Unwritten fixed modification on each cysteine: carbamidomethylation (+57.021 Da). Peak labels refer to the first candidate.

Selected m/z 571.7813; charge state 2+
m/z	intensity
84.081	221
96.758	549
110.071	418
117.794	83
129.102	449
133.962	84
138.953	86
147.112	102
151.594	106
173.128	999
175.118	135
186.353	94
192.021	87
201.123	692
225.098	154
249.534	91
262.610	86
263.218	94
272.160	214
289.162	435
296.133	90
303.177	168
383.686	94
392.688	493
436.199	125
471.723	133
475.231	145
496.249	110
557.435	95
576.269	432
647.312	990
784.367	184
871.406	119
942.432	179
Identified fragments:
175.118 y(1)
289.162 y(2)
475.231 y(4)
576.269 y(5)
647.312 y(6)
784.367 y(7)
392.688 y(7)++
871.406 y(8)
436.199 y(8)++
942.432 y(9)
471.723 y(9)++
201.123 b(2)
272.160 b(3)
496.249 b(5)
383.686 y(7)-H2O++
173.128 a(2)
225.098 int(SH)
296.133 int(ASH)
110.071 imm. H
Matches:
1. SLASHATGENR (firm)
Elemental formula: C45H75N17O18
Explained intensity: 72%
Cleavages seen: 8 of 10
Source protein: Uncharacterized protein (TRIADDRAFT_31080, B3S8M3)
Protein positions: 189-199

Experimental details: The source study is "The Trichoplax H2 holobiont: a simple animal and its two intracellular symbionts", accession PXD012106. In terms of species, the sample is from Trichoplax sp. H2. Experimental condition: material: whole animals. For digestion, trypsin was used. The spectra come from Q Exactive, and fragmentation was by HCD.